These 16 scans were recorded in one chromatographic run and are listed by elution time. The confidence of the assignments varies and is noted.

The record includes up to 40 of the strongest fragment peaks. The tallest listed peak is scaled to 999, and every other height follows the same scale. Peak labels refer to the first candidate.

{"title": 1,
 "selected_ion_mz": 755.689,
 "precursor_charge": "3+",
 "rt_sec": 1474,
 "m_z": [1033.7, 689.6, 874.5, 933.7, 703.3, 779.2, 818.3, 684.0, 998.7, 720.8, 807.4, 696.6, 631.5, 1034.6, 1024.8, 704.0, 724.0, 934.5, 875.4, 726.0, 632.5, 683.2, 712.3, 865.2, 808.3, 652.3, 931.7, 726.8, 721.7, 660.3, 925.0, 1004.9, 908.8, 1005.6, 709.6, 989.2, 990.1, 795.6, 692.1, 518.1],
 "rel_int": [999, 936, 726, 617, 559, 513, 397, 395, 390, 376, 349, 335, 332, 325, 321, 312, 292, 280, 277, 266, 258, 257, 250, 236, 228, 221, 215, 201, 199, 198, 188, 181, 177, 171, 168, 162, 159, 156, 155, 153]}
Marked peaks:
518.1,y4
631.5,y5
874.5,y7
807.4,y12 2+
865.2,y13 2+
933.7,y14 2+
1033.7,y16 2+
689.6,y16 3+
652.3,b6
696.6,b11 2+
818.3,b13 2+
931.7,b15 2+
875.4,y7 M+1
Match: AKAEHDRQTC(+57.02)H(+57.02)NELNQTR, toss-up, 50%; or AKAEHDRQTC(+57.02)HNE(+57.02)LNQTR, long shot, 10%; or AKAEH(+57.02)DRQTC(+57.02)HNELNQTR, long shot, 5%
Same sequence; the site is what is uncertain.

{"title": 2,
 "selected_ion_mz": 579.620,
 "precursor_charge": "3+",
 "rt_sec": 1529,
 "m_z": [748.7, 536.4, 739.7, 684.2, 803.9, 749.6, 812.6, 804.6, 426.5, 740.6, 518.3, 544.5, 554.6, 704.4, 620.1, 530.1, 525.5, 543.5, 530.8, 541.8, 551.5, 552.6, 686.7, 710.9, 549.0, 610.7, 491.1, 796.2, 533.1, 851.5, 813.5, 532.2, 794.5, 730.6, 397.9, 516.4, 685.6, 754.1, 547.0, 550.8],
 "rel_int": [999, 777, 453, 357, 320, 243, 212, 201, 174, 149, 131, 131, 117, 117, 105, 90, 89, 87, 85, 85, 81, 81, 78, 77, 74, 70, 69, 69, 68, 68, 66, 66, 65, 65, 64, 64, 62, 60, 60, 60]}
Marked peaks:
518.3,y4
704.4,y5
851.5,y6
426.5,y6 2+
620.1,y9 2+
684.2,y10 2+
748.7,y11 2+
812.6,y12 2+
Match: IQEKEEEFE(+57.02)NTRK, toss-up, 55%; or IQEKEEE(+57.02)FENTRK, long shot, 5%; or IQEKE(+57.02)EEFENTRK, long shot, 5%
Same sequence; the site is what is uncertain.

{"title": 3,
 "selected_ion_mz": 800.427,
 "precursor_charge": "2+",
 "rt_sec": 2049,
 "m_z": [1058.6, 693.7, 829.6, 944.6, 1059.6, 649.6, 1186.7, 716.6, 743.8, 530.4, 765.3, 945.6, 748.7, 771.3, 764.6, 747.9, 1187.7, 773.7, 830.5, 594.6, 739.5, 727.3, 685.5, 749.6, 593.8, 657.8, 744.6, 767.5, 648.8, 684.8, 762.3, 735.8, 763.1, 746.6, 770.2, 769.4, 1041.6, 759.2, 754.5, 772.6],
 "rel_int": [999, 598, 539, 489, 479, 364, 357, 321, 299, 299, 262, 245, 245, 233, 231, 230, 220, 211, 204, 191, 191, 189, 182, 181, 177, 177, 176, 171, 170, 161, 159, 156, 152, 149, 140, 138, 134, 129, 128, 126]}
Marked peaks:
530.4,y4
716.6,y5
829.6,y6
944.6,y7
1058.6,y8
1186.7,y9
693.7,y11 2+
771.3,b7
1041.6,y8-NH3
754.5,b7-NH3
830.5,y6 M+1
945.6,y7 M+1
1059.6,y8 M+1
1187.7,y9 M+1
Match: LTAQKNDLE(+57.02)NQLR, very likely, 90%
Calculated monoisotopic mass: 1598.8376 Da
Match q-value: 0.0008

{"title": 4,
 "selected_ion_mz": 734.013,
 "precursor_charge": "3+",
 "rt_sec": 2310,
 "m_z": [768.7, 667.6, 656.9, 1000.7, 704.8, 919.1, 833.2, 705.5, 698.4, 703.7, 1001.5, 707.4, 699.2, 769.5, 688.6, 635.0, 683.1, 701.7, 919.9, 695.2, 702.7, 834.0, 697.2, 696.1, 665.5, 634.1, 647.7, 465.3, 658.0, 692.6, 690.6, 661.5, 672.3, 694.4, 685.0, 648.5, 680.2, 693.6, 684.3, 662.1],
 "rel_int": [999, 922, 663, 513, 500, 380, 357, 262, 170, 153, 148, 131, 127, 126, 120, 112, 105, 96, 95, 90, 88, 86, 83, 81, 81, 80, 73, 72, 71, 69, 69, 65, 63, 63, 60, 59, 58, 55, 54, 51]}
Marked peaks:
697.2,y6
768.7,y14 2+
919.1,y16 2+
1000.7,y17 2+
667.6,y17 3+
680.2,y6-NH3
833.2,b7 or y15 2+
Match: SIYD(+57.02)EPATANERVQSSGYR, long shot, 20%; or SIYDE(+57.02)PATANERVQSSGYR, long shot, 20%
Same sequence; the site is what is uncertain.

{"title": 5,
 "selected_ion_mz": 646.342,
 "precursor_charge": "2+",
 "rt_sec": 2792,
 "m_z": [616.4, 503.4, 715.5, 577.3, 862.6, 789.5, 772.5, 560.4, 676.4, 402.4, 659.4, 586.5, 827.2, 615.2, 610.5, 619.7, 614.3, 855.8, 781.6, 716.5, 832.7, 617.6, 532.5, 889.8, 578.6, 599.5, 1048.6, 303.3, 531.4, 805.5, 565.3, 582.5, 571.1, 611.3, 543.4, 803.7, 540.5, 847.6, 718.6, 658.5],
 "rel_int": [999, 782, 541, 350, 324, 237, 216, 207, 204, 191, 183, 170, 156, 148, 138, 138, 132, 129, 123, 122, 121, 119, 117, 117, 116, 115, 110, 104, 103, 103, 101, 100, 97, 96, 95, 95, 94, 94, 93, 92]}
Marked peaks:
303.3,y2
402.4,y3
503.4,y4
616.4,y5
715.5,y6
862.6,y7
577.3,b5
676.4,b6
789.5,b7
560.4,b5-NH3
658.5,b6-H2O
659.4,b6-NH3
772.5,b7-NH3
617.6,y5 M+1
716.5,y6 M+1
Match: (+57.02)-SGNNFVITVQR, likely, 70%

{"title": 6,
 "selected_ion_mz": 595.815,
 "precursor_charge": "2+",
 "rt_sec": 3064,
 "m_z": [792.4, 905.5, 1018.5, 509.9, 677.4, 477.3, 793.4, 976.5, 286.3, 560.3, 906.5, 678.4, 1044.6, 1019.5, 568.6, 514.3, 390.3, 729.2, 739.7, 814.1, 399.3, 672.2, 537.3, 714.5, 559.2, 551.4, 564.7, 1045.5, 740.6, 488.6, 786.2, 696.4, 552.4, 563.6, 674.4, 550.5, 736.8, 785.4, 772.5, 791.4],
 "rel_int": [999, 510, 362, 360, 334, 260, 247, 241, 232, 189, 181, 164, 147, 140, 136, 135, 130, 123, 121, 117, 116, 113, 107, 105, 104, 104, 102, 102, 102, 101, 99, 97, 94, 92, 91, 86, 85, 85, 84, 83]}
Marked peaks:
390.3,y3
477.3,y4
677.4,y6
792.4,y7
905.5,y8
1018.5,y9
509.9,y9 2+
286.3,b3
399.3,b4
514.3,b5
714.5,b7
1044.6,b10
696.4,b7-H2O
678.4,y6 M+1
793.4,y7 M+1
906.5,y8 M+1
1019.5,y9 M+1
1045.5,b10 M+1
Match: TALLDSLSGE(+57.02)K, likely, 70%

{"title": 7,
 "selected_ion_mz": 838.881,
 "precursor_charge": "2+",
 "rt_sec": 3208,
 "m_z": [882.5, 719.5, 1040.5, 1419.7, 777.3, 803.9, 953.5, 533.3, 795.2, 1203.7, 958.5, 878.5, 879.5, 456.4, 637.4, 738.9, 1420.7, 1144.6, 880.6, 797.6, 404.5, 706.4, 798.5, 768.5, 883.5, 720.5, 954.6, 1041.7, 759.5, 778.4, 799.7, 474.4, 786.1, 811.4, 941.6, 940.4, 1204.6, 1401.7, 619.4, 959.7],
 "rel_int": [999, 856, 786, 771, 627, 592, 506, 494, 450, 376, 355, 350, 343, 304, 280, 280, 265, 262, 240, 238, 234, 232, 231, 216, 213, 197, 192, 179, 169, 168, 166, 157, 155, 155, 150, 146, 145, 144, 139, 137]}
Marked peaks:
404.5,y3
533.3,y4
719.5,y5
882.5,y6
953.5,y7
1040.5,y8
1203.7,y9
1419.7,y11
474.4,b4
637.4,b5
958.5,b8
1144.6,b9
1401.7,b11
456.4,b4-H2O
619.4,b5-H2O
706.4,b6-H2O
940.4,b8-H2O
720.5,y5 M+1
883.5,y6 M+1
954.6,y7 M+1
1041.7,y8 M+1
1204.6,y9 M+1
1420.7,y11 M+1
Match: (+57.02)-TVSEYSAYWEQTR, toss-up, 60%; or TVSE(+57.02)YSAYWEQTR, long shot, 25%
Same sequence; the site is what is uncertain.

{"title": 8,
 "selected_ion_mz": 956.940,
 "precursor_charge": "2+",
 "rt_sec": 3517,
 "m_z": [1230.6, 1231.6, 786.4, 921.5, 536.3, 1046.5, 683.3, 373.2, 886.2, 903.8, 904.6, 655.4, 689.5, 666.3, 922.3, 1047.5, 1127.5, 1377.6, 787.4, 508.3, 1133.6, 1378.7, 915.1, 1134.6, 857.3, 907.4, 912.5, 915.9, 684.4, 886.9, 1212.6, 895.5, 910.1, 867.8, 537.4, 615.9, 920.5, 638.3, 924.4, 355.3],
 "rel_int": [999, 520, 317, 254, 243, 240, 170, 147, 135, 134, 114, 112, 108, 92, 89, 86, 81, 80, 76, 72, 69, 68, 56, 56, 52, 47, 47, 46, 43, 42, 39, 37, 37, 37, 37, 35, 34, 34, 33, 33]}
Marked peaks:
786.4,y7
1046.5,y9
1133.6,y10
1230.6,y11
615.9,y11 2+
1377.6,y12
373.2,b3
536.3,b4
683.3,b5
1127.5,b9
1212.6,y11-H2O
355.3,b3-H2O
666.3,b5-NH3
508.3,a4
655.4,a5
689.5,y12 2+ or y6
537.4,b4 M+1
684.4,b5 M+1
787.4,y7 M+1
1047.5,y9 M+1
1134.6,y10 M+1
1231.6,y11 M+1
1378.7,y12 M+1
Match: (+57.02)-LSDYFPSPYPNEEAAR, long shot, 25%; or LSD(+57.02)YFPSPYPNEEAAR, long shot, 10%
Same sequence; the site is what is uncertain.

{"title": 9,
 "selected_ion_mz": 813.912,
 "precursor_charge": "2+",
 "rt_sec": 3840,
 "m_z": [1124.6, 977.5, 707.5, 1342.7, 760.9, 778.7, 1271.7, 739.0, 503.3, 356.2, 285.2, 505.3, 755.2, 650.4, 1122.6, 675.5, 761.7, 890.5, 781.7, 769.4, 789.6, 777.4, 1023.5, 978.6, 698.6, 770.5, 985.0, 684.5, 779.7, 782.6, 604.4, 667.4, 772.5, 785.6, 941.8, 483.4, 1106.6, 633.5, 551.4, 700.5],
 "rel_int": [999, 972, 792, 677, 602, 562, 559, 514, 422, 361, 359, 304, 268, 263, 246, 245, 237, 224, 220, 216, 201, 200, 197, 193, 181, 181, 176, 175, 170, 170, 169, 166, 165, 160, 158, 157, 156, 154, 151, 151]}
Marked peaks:
505.3,y5
604.4,y6
675.5,y7
789.6,y8
890.5,y9
977.5,y10
1124.6,y11
1271.7,y12
1342.7,y13
285.2,b2
356.2,b3
503.3,b4
650.4,b5
1023.5,b9
1122.6,b10
772.5,y8-NH3
1106.6,y11-H2O
633.5,b5-NH3
978.6,y10 M+1
Match: (+57.02)-NLAFFSTNAVEGTAK, likely, 70%

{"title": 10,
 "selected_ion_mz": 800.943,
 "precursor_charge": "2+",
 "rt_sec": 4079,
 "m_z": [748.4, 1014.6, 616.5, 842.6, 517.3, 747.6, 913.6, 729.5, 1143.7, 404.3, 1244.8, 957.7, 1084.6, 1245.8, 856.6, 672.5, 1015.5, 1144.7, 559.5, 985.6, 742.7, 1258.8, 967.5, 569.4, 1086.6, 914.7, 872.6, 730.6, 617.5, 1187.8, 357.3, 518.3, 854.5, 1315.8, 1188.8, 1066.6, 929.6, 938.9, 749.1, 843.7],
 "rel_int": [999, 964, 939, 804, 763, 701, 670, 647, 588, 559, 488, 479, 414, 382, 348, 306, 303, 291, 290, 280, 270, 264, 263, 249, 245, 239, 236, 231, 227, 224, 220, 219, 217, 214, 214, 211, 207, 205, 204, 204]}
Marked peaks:
404.3,y3
517.3,y4
616.5,y5
729.5,y6
842.6,y7
913.6,y8
1014.6,y9
1143.7,y10
1244.8,y11
1315.8,y12
357.3,b4
872.6,b9
985.6,b10
1084.6,b11
742.7,y14-H2O 2+
569.4,b6-H2O
854.5,b9-H2O
967.5,b10-H2O
1066.6,b11-H2O
518.3,y4 M+1
617.5,y5 M+1
730.6,y6 M+1
843.7,y7 M+1
914.7,y8 M+1
1015.5,y9 M+1
1144.7,y10 M+1
1245.8,y11 M+1
Match: VGEATETALIVLAE(+57.02)K, likely, 70%

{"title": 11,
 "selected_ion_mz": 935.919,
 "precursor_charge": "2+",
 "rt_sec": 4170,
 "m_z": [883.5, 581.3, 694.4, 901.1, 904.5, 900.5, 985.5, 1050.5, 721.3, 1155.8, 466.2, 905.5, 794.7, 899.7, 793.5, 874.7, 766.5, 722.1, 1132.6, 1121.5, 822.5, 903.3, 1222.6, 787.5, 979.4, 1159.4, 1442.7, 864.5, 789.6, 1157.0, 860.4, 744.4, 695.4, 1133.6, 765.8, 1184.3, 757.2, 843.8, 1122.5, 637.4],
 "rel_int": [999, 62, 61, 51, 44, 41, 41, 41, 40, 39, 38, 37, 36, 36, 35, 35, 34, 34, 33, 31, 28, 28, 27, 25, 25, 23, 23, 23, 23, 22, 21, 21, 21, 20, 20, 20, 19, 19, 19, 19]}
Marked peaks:
581.3,y4
694.4,y5
793.5,y6
1121.5,y9
1222.6,y10
904.5,y7-NH3
1159.4,b11-H2O
695.4,y5 M+1
1122.5,y9 M+1
Match: ESTDTDTAEQVID(+57.02)SFR, long shot, 30%

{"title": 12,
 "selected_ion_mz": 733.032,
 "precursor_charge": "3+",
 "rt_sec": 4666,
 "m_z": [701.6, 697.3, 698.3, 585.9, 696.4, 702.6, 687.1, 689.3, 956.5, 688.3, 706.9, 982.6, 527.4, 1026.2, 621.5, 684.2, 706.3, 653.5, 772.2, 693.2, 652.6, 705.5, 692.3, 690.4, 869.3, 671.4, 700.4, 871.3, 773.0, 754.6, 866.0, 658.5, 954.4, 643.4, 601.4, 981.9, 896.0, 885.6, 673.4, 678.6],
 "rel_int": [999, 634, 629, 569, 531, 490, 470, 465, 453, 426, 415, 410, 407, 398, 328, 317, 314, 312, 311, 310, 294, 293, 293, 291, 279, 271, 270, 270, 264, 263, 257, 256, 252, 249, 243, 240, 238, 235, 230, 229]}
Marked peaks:
869.3,y7
956.5,y8
643.4,b5
772.2,b6
885.6,b7
585.9,b10 2+
621.5,b11 2+
982.6,b17 2+
1026.2,b18 2+
Match: (+57.02)-SKLEQELSVVASDYEEVSK, toss-up, 55%; or SKLE(+57.02)QELSVVASDYEEVSK, long shot, 15%
Same sequence; the site is what is uncertain.

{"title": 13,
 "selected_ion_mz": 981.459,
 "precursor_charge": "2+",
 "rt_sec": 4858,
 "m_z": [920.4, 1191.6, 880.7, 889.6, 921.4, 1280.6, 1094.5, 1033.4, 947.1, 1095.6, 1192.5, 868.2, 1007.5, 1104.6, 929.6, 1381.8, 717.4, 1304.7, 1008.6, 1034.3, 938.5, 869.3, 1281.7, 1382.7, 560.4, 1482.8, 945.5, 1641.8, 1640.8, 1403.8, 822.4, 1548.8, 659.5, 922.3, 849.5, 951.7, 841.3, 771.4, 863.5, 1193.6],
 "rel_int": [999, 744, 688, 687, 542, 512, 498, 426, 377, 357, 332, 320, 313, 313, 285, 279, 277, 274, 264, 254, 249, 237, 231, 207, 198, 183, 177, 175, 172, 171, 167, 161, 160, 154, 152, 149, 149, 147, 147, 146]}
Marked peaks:
849.5,y7
920.4,y8
1033.4,y9
1104.6,y10
1191.6,y11
1304.7,y12
717.4,y13 2+
1548.8,y14
868.2,y15 2+
771.4,b6
929.6,b8
822.4,b14 2+
841.3,b7-NH3
921.4,y8 M+1
1034.3,y9 M+1
1192.5,y11 M+1
Match: NLWDEISAIAD(+57.02)DDKDGK, long shot, 25%; or NLWDEISAIADD(+57.02)DKDGK, long shot, 20%; or NLWDEISAIADDD(+57.02)KDGK, long shot, 10%; or NLWDEISAIADDDKD(+57.02)GK, long shot, 10%
Same sequence; the site is what is uncertain.

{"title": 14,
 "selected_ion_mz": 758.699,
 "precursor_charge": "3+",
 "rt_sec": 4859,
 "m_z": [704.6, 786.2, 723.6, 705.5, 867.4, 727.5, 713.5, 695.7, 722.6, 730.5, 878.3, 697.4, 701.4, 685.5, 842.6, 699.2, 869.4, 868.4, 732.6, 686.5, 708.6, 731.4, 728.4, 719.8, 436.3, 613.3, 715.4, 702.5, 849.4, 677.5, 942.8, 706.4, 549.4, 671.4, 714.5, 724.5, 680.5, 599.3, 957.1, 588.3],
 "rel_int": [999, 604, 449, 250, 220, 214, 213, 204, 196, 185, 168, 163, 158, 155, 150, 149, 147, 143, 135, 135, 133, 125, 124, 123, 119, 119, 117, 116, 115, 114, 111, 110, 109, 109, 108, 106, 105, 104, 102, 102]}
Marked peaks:
436.3,y3
549.4,y4
704.6,y11 2+
786.2,y12 2+
842.6,y13 2+
878.3,y14 2+
957.1,y16 2+
867.4,b8
849.4,b8-H2O
Match: DVM(+15.99)SAALYPQVTND(+57.02)FLNFR, toss-up, 40%

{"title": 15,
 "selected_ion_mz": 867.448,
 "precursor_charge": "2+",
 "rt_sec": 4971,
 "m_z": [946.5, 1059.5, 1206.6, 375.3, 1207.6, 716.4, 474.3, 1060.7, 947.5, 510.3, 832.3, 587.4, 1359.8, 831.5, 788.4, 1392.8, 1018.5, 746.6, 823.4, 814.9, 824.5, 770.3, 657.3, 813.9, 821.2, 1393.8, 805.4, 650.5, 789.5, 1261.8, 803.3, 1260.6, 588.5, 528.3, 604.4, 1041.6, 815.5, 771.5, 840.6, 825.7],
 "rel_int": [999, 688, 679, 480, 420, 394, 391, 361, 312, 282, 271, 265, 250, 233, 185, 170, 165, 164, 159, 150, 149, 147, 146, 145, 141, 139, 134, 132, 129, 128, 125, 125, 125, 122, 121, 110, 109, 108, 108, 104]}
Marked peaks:
375.3,y3
474.3,y4
587.4,y5
716.4,y6
946.5,y8
1059.5,y9
1206.6,y10
1392.8,y11
746.6,y12 2+
528.3,b4
788.4,b6
1018.5,b8
1260.6,b10
1359.8,b11
1041.6,y9-H2O
510.3,b4-H2O
657.3,b5-H2O
770.3,b6-H2O
588.5,y5 M+1
947.5,y8 M+1
1060.7,y9 M+1
1207.6,y10 M+1
1393.8,y11 M+1
Match: ELVE(+57.02)FLTEEIVAER, very likely, 85%
Calculated monoisotopic mass: 1732.8883 Da
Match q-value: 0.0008

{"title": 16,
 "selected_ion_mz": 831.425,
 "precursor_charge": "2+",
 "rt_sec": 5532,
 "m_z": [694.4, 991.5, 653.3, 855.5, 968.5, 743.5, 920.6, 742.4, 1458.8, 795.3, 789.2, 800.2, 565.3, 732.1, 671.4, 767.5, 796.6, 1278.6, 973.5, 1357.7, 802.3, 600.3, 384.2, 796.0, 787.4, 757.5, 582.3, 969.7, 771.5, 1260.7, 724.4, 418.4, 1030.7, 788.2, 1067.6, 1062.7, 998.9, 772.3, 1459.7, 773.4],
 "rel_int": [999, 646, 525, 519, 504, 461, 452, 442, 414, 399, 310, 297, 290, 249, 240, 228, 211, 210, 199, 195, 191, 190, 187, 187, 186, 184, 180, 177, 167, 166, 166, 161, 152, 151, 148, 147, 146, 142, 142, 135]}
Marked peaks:
418.4,y4
565.3,y5
694.4,y6
920.6,y8
991.5,y9
1062.7,y10
1278.6,y12
384.2,b3
600.3,b5
671.4,b6
742.4,b7
855.5,b8
968.5,b9
1357.7,b12
1458.8,b13
973.5,y9-H2O
1260.7,y12-H2O
653.3,b6-H2O
724.4,b7-H2O
582.3,b5-H2O or y11 2+
969.7,b9 M+1
1459.7,b13 M+1
Match: (+27.99)-NQIDTAALIEM(+15.99)LTGK, very likely, 90%
Calculated monoisotopic mass: 1660.8342 Da
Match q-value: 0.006

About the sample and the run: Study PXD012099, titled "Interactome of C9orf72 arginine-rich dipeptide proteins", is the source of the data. Material from Drosophila melanogaster was analysed. The study identifies in vivo interaction partners of the toxic C9orf72 arginine-rich dipeptide repeat proteins (polyGR, polyPR) in adult Drosophila neurons. Tagged dipeptide proteins were expressed in adult neurons and purified by tandem affinity purification for LC-MS/MS, with polyGA as negative control and three independent replicates. Tandem affinity purification (protein G/streptavidin GSTAP tag, TEV cleavage) of dipeptide proteins from fly heads; trypsin digestion; C8 tip cleanup; nanoLC C18 90 min gradient; LTQ Orbitrap Velos top-15 DDA with CID; Mascot search. Recorded for this sample: material: brain (adult neurons); genotype: elavGS-driven polyPR (90-100 repeats) with GSTAP tag; treatment: bait: polyPR; extract: tandem affinity purification (GSTAP). Proteins were cut into peptides with trypsin. Fragmentation: CID; instrument: LTQ Orbitrap Velos. MS2 resolution: low (0.5 m/z tolerance).